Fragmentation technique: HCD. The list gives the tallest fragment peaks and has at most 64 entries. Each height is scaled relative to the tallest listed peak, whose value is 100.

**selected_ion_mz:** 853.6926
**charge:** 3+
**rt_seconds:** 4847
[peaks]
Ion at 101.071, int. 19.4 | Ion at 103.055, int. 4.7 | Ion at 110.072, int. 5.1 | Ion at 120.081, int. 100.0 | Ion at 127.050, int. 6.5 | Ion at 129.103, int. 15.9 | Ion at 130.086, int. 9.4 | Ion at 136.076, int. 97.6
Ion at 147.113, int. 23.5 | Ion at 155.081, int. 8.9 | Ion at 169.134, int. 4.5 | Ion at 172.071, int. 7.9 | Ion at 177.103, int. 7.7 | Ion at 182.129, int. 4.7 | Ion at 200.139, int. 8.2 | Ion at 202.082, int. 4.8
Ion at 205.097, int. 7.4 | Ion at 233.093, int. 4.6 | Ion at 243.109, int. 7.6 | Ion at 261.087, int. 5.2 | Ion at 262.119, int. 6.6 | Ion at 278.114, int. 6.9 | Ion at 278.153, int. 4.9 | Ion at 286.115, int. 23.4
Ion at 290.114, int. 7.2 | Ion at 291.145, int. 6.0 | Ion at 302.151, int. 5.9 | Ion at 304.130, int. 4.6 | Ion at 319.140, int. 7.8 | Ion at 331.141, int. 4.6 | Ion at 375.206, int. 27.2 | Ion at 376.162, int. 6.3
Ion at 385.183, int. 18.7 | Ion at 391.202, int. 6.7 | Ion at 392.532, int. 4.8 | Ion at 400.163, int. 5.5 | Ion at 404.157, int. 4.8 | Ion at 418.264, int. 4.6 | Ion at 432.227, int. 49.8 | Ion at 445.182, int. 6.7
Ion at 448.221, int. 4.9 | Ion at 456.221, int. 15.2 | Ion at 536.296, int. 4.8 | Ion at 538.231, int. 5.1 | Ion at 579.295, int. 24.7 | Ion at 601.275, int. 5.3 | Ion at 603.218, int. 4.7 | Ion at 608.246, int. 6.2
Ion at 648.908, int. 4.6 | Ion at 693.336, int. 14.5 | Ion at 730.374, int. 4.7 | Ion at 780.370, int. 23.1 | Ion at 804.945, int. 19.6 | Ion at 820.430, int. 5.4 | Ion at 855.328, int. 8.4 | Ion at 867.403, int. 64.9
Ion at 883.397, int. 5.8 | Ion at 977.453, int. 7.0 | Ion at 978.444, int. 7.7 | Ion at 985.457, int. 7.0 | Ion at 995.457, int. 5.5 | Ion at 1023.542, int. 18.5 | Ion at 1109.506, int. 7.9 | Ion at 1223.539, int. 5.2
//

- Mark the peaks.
  120.08: F immonium, 136.08: Y immonium, 867.40: y8, 432.23: y4, 375.21: y3, 579.30: y5, 147.11: y1, 780.37: y7, 101.07: Q immonium, 129.10: y1-H2O, 693.34: y6, 130.09: y1-NH3, 155.08: internal GP, 855.33: b9, 1109.51: y10, 172.07: internal GN, 319.14: b4, 177.10: a2, 978.44: y9-NH3, 243.11: internal NQ, 205.10: b2, 977.45: y9-H2O, 278.11: internal YN, 445.18: b6-H2O, 262.12: b3, 376.16: b5, 608.25: b7-H2O, 291.15: a4, 302.15: internal FGP, 995.46: y9, 1223.54: y11, 278.15: y2, 202.08: internal SN

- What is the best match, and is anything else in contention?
  FGGGGSYNDFGNYNNQSSNFGPMK
ID confidence: very high

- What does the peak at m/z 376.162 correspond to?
  The ion observed at m/z 376.162 is b5. It represents the first 5 residues (FGGGG), charge 1+.